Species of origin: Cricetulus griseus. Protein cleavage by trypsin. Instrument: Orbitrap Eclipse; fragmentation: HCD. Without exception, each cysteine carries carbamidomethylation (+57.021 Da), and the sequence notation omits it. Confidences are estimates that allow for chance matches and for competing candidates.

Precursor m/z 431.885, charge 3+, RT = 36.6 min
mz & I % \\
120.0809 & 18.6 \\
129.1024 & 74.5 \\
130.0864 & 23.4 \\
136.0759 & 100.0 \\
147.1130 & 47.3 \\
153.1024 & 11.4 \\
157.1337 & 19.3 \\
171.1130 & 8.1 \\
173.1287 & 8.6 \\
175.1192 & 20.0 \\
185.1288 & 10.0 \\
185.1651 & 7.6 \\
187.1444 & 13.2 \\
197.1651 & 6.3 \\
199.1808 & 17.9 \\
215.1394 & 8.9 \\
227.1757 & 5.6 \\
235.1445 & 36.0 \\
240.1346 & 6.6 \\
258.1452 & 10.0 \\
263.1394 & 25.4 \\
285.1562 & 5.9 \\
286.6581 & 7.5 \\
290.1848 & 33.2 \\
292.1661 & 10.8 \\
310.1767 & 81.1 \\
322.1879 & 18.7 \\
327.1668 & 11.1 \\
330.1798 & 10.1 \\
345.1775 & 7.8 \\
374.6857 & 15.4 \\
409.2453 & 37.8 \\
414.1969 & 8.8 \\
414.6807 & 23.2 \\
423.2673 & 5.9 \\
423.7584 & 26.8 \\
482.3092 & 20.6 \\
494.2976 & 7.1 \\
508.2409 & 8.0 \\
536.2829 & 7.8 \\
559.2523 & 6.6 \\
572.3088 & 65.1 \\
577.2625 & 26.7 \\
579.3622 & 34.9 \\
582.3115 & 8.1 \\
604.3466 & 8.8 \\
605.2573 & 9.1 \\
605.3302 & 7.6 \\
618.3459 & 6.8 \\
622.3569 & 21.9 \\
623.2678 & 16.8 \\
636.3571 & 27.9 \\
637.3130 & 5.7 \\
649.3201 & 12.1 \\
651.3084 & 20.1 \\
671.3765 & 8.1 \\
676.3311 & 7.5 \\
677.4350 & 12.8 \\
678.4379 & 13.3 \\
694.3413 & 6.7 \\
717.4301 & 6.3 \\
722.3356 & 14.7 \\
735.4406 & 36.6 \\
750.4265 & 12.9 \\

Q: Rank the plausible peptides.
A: {"KESYS(+27.99)VYVYK": 0.90}

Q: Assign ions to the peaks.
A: 136.0759 is immonium Y; 310.1767 is y2; 129.1024 is y1-H2O; 572.3088 is y4; 147.1130 is y1; 409.2453 is y3; 130.0864 is y1-NH3; 623.2678 is b5; 722.3356 is b6; 327.1668 is b3-H2O; 292.1661 is y2-H2O; 258.1452 is b2; 605.2573 is b5-H2O; 671.3765 is y5; 508.2409 is b4; 345.1775 is b3; 286.6581 is y4++; 694.3413 is a6; 240.1346 is b2-H2O

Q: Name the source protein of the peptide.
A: Histone H2B (I79_008696, G3HDT0), residues 35 to 44; it is shared, with other genes numbering 12.

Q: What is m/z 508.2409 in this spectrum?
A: That peak, m/z 508.2409, is b4: the first 4 residues (KESY), charge 1+.

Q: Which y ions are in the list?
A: y1, y2, y3, y4 and y5.